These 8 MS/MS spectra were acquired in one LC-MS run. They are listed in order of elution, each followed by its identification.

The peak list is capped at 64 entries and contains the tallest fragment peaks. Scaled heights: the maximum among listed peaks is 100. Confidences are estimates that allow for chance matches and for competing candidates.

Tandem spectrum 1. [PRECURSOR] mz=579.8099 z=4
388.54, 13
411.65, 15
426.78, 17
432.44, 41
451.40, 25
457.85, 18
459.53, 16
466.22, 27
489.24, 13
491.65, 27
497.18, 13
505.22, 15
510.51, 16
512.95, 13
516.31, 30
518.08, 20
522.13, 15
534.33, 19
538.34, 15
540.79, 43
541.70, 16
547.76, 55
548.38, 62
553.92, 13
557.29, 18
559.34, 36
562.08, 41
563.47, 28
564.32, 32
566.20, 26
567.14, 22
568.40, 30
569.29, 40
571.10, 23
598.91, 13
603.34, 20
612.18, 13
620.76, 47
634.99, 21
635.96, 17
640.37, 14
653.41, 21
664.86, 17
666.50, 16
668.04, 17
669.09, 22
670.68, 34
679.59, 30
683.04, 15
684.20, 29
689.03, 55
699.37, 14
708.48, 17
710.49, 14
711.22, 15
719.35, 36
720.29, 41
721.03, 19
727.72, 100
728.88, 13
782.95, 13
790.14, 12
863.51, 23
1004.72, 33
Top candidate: (tmtpro)-K(tmtpro)DEVC(cam)VNPYHYQR - very high, 99%
Error: +5.5 ppm
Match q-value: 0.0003
Annotation: 426.78 (b2^2); 432.44 (y6^2); 466.22 (y3); 489.24 (y7^2 or y11^3); 540.79 (b4^2); 603.34 (y4); 620.76 (b5^2); 670.68 (b6^2); 727.72 (b7^2); 863.51 (y6)

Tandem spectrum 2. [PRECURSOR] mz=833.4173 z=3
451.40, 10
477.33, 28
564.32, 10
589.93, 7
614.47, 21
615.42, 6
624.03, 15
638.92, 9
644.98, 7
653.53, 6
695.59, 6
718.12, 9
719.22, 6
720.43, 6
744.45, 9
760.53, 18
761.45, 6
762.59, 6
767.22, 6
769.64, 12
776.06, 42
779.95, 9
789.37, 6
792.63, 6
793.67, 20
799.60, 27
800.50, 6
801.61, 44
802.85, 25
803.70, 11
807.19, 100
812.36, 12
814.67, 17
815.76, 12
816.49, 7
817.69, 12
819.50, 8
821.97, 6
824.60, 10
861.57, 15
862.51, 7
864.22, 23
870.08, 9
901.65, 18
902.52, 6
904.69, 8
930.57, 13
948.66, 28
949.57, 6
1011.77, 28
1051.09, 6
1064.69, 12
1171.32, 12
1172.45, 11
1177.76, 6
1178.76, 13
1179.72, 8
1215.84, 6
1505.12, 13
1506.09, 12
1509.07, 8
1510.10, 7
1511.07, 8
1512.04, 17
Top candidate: (tmtpro)-GDSPVTSPFQNYSSIHSQSR - very high, 99%
Error: +5.7 ppm
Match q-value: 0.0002
Annotation: 451.40 (y8^2); 477.33 (y4 or b2); 564.32 (b3); 589.93 (y10^2); 614.47 (y5); 615.42 (y5 iso1); 644.98 (y11-H2O^2); 718.12 (b11^2); 760.53 (b5); 761.45 (b5 iso1); 767.22 (y13-H2O^2); 776.06 (y13^2); 799.60 (b12^2); 814.67 (y7); 819.50 (y14^2); 861.57 (b6); 862.51 (b6 iso1); 870.08 (y15^2); 901.65 (y8); 902.52 (y8 iso1); 930.57 (b7-H2O); 948.66 (b7); 949.57 (b7 iso1); 1011.77 (y18^2 or b16^2); 1064.69 (y9); 1178.76 (y10); 1179.72 (y10 iso1)

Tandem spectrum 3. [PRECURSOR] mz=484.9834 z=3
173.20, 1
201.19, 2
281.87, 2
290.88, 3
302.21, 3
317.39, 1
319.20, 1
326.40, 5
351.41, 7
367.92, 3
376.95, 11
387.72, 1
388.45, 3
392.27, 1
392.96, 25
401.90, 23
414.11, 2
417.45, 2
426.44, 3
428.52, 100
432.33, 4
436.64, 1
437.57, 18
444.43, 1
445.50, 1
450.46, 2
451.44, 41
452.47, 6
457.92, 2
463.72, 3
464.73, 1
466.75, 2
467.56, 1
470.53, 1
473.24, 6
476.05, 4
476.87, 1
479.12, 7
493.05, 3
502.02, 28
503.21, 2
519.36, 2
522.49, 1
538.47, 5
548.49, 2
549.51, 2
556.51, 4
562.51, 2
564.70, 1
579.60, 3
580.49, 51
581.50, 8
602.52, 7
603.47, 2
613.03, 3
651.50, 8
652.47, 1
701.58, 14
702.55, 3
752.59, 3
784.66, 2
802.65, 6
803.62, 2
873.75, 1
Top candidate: (tmtpro)-VVVVTAEK(tmtpro) - very high, 99%
Error: +5.2 ppm
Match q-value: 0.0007
Annotation: 290.88 (y2^2); 326.40 (y3^2); 351.41 (b4^2); 376.95 (y4^2); 392.96 (b5-H2O^2); 401.90 (b5^2); 426.44 (y5^2); 428.52 (b6-H2O^2); 437.57 (b6^2); 451.44 (y1); 452.47 (y1 iso1); 476.05 (y6^2); 493.05 (b7-H2O^2); 502.02 (b7^2); 562.51 (y2-H2O); 580.49 (y2); 581.50 (y2 iso1); 602.52 (b3); 603.47 (b3 iso1); 651.50 (y3); 652.47 (y3 iso1); 701.58 (b4); 702.55 (b4 iso1); 752.59 (y4); 802.65 (b5); 803.62 (b5 iso1)

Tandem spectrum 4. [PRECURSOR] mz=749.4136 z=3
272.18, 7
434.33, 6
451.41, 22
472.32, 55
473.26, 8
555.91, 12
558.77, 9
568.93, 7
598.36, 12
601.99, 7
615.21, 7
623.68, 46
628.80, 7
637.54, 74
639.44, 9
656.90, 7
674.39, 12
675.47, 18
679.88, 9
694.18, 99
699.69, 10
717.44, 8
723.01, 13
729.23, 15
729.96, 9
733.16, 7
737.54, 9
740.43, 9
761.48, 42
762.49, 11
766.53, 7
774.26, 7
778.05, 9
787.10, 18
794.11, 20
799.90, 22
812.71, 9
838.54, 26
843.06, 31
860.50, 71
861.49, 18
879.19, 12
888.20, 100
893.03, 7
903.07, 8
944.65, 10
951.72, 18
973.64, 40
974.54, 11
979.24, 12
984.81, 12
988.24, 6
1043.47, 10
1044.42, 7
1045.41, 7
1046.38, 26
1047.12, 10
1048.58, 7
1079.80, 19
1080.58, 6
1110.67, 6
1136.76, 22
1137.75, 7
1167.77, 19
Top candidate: (tmtpro)-ELQYLQGHLVSSDLSPR - very high, 99%
Error: +7.2 ppm
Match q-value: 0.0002
Annotation: 272.18 (y2); 434.33 (b1); 472.32 (y4); 473.26 (y4 iso1); 555.91 (y10^2); 568.93 (b7^2); 637.54 (b8^2); 639.44 (y12-H2O^2); 674.39 (y6); 675.47 (b3); 694.18 (b9^2); 761.48 (y7); 762.49 (y7 iso1); 838.54 (b4); 860.50 (y8); 861.49 (y8 iso1); 879.19 (b13-H2O^2); 888.20 (b13^2); 944.65 (b14^2); 951.72 (b5); 973.64 (y9); 974.54 (y9 iso1); 979.24 (b15-H2O^2); 988.24 (b15^2); 1079.80 (b6); 1110.67 (y10); 1136.76 (b7); 1137.75 (b7 iso1); 1167.77 (y11)

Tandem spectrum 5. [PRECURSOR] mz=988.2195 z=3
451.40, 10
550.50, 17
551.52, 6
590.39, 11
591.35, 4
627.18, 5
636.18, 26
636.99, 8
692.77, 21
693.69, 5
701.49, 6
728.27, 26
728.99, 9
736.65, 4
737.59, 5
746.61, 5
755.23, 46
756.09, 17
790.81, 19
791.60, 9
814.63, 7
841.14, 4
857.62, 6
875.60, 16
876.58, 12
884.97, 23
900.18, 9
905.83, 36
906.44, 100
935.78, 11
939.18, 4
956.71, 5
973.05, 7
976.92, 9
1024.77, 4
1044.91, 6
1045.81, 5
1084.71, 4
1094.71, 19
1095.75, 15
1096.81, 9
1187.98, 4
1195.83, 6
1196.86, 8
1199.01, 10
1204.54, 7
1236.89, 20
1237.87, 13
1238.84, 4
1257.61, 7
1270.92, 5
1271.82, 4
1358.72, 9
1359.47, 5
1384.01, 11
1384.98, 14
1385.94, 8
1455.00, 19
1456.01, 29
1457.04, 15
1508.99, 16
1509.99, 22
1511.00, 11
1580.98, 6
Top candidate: (tmtpro)-GLDPSTPAQVIAPSETPSSSSVVK(tmtpro) - high, 90%
Error: +7.1 ppm
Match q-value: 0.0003
Annotation: 451.40 (y1); 550.50 (y2); 551.52 (y2 iso1); 590.39 (b3); 591.35 (b3 iso1); 636.18 (b10^2); 728.27 (b12^2); 736.65 (y4); 755.23 (y12^2); 790.81 (y13^2); 857.62 (b6-H2O); 875.60 (b6); 884.97 (b15^2); 1044.91 (y18^2); 1094.71 (y8); 1095.75 (y8 iso1); 1195.83 (y9); 1270.92 (b10); 1271.82 (b10 iso1); 1384.01 (b11); 1455.00 (b12); 1508.99 (y12)

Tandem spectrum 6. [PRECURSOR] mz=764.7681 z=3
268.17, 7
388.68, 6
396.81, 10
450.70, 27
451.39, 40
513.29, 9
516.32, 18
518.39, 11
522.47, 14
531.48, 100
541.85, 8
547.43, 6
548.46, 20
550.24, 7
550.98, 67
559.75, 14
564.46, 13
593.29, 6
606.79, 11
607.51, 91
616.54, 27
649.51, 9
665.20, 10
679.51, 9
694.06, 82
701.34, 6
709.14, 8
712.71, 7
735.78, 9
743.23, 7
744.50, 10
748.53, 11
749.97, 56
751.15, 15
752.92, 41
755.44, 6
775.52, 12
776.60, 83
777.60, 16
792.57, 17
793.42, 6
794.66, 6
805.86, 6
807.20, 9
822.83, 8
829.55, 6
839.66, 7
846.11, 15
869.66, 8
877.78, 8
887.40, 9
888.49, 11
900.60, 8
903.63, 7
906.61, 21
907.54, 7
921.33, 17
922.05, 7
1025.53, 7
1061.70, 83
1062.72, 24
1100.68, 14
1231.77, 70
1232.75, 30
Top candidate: (tmtpro)-AAAGPLDMSLPSTPDIK(tmtpro) - very high, 99%
Error: +5.8 ppm
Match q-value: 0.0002
Annotation: 451.39 (y1); 516.32 (b8^2); 518.39 (b3); 531.48 (y7^2); 550.98 (b9-H2O^2); 559.75 (b9^2); 564.46 (y2); 607.51 (b10-H2O^2); 616.54 (b10^2); 665.20 (b11^2); 679.51 (y3); 749.97 (b13-H2O^2); 776.60 (y4); 777.60 (y4 iso1); 877.78 (y5); 900.60 (b7); 1061.70 (y7); 1062.72 (y7 iso1); 1100.68 (b9-H2O); 1231.77 (b10); 1232.75 (b10 iso1)

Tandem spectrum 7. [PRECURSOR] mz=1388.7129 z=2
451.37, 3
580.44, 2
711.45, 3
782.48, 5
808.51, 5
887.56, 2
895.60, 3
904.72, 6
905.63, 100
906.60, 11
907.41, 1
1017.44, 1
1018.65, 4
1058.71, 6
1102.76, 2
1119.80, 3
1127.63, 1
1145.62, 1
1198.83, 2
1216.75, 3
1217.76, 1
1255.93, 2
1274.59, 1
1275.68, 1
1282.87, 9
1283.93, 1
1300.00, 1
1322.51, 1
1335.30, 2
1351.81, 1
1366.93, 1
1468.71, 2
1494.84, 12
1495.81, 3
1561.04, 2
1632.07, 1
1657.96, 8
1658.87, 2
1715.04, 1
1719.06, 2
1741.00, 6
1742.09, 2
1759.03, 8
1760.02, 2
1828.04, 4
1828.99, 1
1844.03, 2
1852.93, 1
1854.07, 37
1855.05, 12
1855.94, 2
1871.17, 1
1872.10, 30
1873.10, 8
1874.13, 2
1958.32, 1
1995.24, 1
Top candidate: (tmtpro)-AAGYDLYSAYDYTIPPMEK(tmtpro) - very high, 99%
Error: +5.4 ppm
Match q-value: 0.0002
Annotation: 451.37 (y1); 580.44 (y2); 711.45 (y3); 782.48 (b5); 808.51 (y4); 887.56 (y5-H2O); 895.60 (b6); 905.63 (y5); 906.60 (y5 iso1); 1018.65 (y6); 1058.71 (b7); 1102.76 (y7-NH3); 1119.80 (y7); 1198.83 (b9-H2O); 1216.75 (b9); 1217.76 (b9 iso1); 1282.87 (y8); 1283.93 (y8 iso1); 1494.84 (b11); 1495.81 (b11 iso1); 1657.96 (b12); 1658.87 (b12 iso1); 1741.00 (b13-H2O); 1742.09 (b13-H2O iso1); 1759.03 (b13); 1760.02 (b13 iso1); 1854.07 (b14-H2O); 1855.05 (b14-H2O iso1); 1872.10 (b14); 1873.10 (b14 iso1)

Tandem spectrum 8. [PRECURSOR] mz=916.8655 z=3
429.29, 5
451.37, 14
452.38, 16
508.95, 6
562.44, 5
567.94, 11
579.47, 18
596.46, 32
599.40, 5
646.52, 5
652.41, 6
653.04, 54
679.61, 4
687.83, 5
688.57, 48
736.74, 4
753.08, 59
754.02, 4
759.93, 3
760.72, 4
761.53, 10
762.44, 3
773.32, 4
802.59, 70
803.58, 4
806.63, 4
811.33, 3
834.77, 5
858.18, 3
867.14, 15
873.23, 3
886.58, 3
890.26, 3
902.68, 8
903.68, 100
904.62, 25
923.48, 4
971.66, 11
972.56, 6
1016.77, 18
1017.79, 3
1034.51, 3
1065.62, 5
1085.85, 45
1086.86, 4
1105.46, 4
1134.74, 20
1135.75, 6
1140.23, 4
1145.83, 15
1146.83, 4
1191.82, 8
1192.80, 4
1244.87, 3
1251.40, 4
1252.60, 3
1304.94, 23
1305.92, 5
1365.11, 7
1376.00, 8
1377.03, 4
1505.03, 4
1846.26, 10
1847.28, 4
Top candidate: (tmtpro)-EIVDPLYGIAEVEIPNIQK(tmtpro) - very high, 99%
Error: +5.1 ppm
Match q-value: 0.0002
Annotation: 451.37 (y1); 452.38 (y5^2); 508.95 (y6^2); 562.44 (y2-NH3); 567.94 (b7^2); 579.47 (y2); 596.46 (b8^2); 646.52 (b3); 653.04 (b9^2); 688.57 (b10^2); 753.08 (b11^2); 761.53 (b4); 762.44 (b4 iso1); 802.59 (b12^2); 806.63 (y4); 858.18 (b13-H2O^2); 867.14 (b13^2); 886.58 (y5-NH3); 903.68 (y5); 904.62 (y5 iso1); 971.66 (b6); 972.56 (b6 iso1); 1016.77 (y6); 1017.79 (y6 iso1); 1085.85 (b17^2); 1134.74 (b7); 1135.75 (b7 iso1); 1145.83 (y7); 1146.83 (y7 iso1); 1191.82 (b8); 1192.80 (b8 iso1); 1244.87 (y8); 1304.94 (b9); 1305.92 (b9 iso1); 1376.00 (b10); 1377.03 (b10 iso1); 1505.03 (b11); 1846.26 (b14); 1847.28 (b14 iso1)

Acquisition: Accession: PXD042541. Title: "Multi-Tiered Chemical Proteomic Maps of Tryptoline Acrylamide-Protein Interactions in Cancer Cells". The sample originates from Homo sapiens. The sample: strain: Ramos; material: cells. Digestion of the proteins employed trypsin. Note that fragmentation was by CID. Low-resolution MS/MS; allow 0.5 m/z on fragment masses.